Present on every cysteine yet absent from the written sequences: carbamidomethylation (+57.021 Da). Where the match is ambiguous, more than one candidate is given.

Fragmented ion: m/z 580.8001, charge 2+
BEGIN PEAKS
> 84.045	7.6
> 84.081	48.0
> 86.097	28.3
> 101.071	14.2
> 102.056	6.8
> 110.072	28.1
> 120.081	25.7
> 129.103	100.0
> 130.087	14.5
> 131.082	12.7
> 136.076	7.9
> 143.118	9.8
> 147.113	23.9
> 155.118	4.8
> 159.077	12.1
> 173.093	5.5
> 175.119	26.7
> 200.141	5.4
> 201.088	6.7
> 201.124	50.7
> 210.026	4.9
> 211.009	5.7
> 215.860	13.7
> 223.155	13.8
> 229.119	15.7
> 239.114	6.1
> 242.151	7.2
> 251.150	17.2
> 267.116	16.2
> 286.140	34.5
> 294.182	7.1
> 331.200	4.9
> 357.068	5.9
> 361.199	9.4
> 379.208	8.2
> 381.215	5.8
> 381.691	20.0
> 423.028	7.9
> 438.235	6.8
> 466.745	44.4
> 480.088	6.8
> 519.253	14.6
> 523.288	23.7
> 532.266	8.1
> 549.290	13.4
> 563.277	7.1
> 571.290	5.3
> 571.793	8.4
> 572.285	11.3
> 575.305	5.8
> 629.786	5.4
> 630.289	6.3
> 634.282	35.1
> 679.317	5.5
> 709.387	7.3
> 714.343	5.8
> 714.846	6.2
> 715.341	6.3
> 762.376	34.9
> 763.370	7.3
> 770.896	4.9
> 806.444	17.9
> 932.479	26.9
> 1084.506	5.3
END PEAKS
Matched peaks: 84.045 [imm. E-H2O], 84.081 [imm. K-NH3], 86.097 [imm. L/I], 101.071 [imm. Q], 102.056 [imm. E], 175.119 [y1+], 201.124 [a2+], 229.119 [b2+], 286.140 [b3+], 381.215 [b4-H2O+], 381.691 [y6++], 438.235 [y7++], 466.745 [y8++], 519.253 [y4+], 523.288 [y9++], 571.793 [parent-H2O++], 572.285 [parent-NH3++], 634.282 [y5+], 762.376 [y6+], 932.479 [y8+]
Interpretation: DIGLKDESQR
Confidence: 99%
Modified residues: none | Elemental formula: C47H81N15O19 | Theoretical neutral mass: 1159.5833 Da | Mass error: +2.0 ppm | Intensity explained: 48% | Backbone bonds with an ion: 7 of 9 | Residues whose order the peaks leave open: E7-Q9

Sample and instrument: Sampled organism(s): Ectocarpus siliculosus. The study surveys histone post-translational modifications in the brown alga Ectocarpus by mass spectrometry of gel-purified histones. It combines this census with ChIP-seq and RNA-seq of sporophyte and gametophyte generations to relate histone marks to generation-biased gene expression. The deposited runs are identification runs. The sample: strain: Ec32; material: histones from isolated nuclei; extract: acid-extracted histones, SDS-PAGE gel band, protease digest. Digestion enzyme: trypsin. Setup: Q Exactive HF-X, HCD.